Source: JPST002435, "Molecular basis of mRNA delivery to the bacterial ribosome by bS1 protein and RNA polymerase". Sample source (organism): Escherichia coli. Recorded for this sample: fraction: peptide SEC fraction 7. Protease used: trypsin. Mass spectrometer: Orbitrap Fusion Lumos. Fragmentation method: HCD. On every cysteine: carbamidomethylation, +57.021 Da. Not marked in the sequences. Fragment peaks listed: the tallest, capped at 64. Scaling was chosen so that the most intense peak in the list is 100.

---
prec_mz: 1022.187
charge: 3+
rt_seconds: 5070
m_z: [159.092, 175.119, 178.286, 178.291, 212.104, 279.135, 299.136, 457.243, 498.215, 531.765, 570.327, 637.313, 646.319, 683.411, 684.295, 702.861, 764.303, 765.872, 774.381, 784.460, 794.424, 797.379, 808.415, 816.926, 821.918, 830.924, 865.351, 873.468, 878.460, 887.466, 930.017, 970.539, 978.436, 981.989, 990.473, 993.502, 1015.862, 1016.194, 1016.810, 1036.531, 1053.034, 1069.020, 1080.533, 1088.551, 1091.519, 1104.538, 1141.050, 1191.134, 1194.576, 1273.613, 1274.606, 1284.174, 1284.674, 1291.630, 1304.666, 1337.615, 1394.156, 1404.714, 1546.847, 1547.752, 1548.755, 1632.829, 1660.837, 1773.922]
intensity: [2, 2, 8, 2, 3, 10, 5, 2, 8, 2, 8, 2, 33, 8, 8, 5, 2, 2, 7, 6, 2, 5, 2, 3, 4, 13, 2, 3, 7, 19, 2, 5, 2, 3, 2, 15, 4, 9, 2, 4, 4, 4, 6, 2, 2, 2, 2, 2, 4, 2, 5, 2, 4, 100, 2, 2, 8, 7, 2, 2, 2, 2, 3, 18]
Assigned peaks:
- 159.092: imm W
- 175.119: y1
- 212.104: int(PN)
- 299.136: int(PNS)
- 457.243: b4
- 498.215: y3
- 531.765: y8-H2O²⁺
- 570.327: b5
- 637.313: y10-H2O²⁺
- 646.319: y10²⁺
- 683.411: b6
- 684.295: y4
- 702.861: y11²⁺
- 765.872: b13-NH3²⁺
- 774.381: b13²⁺
- 784.460: b7
- 797.379: y5
- 821.918: b14-H2O²⁺
- 830.924: b14²⁺
- 878.460: b15-H2O²⁺
- 887.466: b15²⁺
- 970.539: b8
- 993.502: y7
- 1036.531: b18²⁺
- 1080.533: y8
- 1141.050: y18²⁺
- 1191.134: b21²⁺
- 1194.576: y9
- 1273.613: y10-H2O
- 1274.606: y10-NH3
- 1284.174: b22²⁺
- 1284.674: b22²⁺ iso1
- 1291.630: y10
- 1304.666: b11
- 1404.714: y11
- 1547.752: b13
- 1548.755: b13 iso1
- 1632.829: y13
- 1660.837: b14
- 1773.922: b15
Suggested sequence: KQEAILTWGNYQDLLPNSPVLWCYR
Assignment confidence: 0.99
Cleavages seen: 17 of 24
From protein: Trehalose-6-phosphate hydrolase (treC, P28904)
Protein's organism: Escherichia coli
Order not shown by the fragments: K1-A4, G9-Y11, P19-V20, C23-Y24